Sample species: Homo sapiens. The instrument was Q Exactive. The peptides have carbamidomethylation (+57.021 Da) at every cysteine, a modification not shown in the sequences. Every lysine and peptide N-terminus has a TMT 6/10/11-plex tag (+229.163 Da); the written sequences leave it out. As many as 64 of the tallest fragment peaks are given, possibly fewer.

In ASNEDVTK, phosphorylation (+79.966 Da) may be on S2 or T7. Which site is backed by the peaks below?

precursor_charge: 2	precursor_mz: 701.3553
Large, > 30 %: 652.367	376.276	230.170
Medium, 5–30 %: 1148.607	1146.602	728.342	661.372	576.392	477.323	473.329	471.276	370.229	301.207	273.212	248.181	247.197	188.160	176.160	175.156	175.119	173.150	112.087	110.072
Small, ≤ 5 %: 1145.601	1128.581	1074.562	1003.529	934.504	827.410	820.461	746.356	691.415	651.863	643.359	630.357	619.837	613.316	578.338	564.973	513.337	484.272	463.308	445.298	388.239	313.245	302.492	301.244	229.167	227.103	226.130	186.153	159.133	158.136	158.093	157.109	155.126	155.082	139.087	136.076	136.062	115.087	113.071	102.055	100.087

Fits S2, not T7: y2 at 477.323, y3 at 576.392 and y4 at 691.415. The site is S2, that is, AS[Phospho]NEDVTK.

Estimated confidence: 0.99
Peak annotations: y1 376.276, y2 477.323, y3 576.392, y4 691.415, y5 820.461, y6 934.504, b1 301.207, y7-H3PO4 1003.529, b2-H3PO4 370.229, b3-H3PO4 484.272, b4-H3PO4 613.316, b5-H3PO4 728.342, b6-H3PO4 827.410, a1 273.212, p-H3PO4++ 652.367, imm. E 102.055, intact tag 230.170